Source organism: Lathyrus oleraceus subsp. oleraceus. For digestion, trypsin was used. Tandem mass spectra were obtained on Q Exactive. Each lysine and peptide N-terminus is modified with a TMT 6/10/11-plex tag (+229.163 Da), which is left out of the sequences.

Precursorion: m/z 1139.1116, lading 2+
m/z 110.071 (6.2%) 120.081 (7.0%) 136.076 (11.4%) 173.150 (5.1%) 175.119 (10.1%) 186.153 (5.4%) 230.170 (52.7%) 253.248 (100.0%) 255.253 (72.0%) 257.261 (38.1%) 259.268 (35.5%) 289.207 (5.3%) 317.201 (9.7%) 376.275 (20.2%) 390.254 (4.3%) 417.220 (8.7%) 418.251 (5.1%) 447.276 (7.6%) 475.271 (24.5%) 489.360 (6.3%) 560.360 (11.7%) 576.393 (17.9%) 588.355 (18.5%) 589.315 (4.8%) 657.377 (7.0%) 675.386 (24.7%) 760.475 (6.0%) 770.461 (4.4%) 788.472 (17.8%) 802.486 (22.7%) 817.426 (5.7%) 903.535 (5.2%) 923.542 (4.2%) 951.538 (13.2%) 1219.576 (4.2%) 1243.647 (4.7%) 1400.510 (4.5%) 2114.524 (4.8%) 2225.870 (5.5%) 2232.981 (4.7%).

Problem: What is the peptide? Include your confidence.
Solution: STGISLYYEMTPESLK (0.99)

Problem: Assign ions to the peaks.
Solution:
136.08  imm Y
230.17  whole tag
289.21  a1
317.20  b1
376.28  y1
390.25  a2
418.25  b2
447.28  a3
475.27  b3
489.36  y2
560.36  a4
576.39  y3
588.36  b4
657.38  b5-H2O
675.39  b5
760.48  a6
770.46  b6-H2O
788.47  b6
802.49  y5
903.54  y6
923.54  a7
951.54  b7
1243.65  b9

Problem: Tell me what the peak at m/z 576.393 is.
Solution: The identity of the m/z 576.393 peak is y3: the last 3 residues (SLK), charge 1+.

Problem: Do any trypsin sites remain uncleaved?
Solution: No.

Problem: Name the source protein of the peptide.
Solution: Pre-tRNA nuclear export protein (KIW84_061329, A0A9D4W256, Pisum sativum), residues 72 to 87.